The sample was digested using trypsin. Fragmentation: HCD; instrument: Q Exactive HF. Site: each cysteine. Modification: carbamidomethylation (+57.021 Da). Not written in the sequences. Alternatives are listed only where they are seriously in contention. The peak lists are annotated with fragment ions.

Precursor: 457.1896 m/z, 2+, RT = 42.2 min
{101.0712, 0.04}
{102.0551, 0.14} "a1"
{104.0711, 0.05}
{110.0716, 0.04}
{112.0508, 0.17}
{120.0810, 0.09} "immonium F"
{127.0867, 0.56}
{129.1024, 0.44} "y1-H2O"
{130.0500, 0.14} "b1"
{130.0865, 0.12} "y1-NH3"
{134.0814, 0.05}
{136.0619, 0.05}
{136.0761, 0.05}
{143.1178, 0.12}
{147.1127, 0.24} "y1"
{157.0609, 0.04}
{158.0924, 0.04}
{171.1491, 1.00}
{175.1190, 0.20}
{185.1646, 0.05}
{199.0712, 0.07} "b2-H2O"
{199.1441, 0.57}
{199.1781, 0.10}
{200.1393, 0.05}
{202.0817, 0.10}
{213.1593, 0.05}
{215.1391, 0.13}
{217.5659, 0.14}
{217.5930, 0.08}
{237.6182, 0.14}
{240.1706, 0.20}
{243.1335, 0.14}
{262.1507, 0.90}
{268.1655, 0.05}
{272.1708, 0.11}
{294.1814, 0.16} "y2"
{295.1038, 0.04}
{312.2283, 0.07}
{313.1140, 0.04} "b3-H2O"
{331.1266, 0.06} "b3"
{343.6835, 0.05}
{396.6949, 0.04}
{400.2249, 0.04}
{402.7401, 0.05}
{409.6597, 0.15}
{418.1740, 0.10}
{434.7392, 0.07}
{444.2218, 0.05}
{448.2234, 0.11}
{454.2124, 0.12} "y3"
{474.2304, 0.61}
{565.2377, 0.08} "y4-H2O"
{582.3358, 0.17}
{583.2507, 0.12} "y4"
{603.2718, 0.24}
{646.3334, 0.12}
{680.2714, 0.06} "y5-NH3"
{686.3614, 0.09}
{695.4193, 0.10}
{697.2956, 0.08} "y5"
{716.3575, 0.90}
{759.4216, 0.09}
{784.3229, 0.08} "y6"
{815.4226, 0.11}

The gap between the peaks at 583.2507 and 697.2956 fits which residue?
The distance between the peaks is 114.0449, which fits the residue mass of asparagine (N), 114.0429.

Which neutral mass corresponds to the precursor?
Evaluating 2 × (m/z − 1.00728) gives 912.365 Da.

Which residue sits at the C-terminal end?
K, lysine.

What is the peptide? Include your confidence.
[Acetyl]-SSNECFK 99%

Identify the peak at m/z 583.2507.
m/z 583.2507 corresponds to y4, i.e. the last 4 residues (ECFK), charge 1+.

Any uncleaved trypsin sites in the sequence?
None.

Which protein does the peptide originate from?
CCHC-type zinc finger nucleic acid binding protein (CNBP, P62633), residues 2 to 8.

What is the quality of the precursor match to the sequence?
Using the theoretical m/z of 457.1896, one obtains an error of -0.1 ppm.